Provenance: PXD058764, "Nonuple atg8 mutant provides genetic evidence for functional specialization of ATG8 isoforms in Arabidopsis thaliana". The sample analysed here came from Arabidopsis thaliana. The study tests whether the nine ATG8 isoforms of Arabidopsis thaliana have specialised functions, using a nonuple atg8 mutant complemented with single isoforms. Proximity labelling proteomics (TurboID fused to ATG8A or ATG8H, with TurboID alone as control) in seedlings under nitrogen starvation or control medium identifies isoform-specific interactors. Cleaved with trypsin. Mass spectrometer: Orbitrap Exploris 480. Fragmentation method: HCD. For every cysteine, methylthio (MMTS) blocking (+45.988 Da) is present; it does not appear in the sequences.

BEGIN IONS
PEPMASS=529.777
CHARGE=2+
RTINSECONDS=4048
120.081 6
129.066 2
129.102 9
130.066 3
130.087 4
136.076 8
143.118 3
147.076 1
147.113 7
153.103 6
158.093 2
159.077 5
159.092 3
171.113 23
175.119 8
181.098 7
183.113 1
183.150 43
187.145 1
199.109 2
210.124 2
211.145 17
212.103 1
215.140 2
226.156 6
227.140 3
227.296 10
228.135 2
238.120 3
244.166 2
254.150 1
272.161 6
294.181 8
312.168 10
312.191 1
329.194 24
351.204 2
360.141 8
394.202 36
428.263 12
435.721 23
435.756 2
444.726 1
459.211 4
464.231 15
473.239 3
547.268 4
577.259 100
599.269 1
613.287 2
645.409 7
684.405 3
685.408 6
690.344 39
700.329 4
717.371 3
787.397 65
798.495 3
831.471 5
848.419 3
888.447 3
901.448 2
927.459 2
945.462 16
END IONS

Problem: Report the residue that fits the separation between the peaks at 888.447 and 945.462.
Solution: For a gap of 57.015, the match is glycine (G), with residue mass 57.021.

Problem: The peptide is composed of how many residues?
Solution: The peptide has 10 residues.

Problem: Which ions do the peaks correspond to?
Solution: y1+ +R 175.119 | y3+ +PG 329.194 | y4+ +V 428.263 | y5+ +C 577.259 | y6+ +I 690.344 | y7+ +P 787.397 | y7++ 394.202 | y8+ +T 888.447 | y8++ 444.726 | y9+ +G 945.462 | y9++ 473.239 | b2+ +IG 171.113 | b3+ +T 272.161 | y1-NH3+ 158.093 | y3-NH3+ 312.168 | y8-H2O++ 435.721 | y9-H2O+ 927.459 | y9-H2O++ 464.231 | b2-H2O+ 153.103 | b3-H2O+ 254.150 | b4-H2O+ 351.204 | b6-H2O+ 613.287 | a2+ 143.118 | a3+ 244.166 | internal GT 159.077 | internal TP-H2O 181.098 | internal PI-CO 183.150 | internal TP 199.109 | internal PI 211.145 | internal TPI-H2O 294.181 | internal TPI 312.191 | internal PIC 360.141 | internal PICV 459.211

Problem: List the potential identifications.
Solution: {"IGTPICVPGR": "99%"}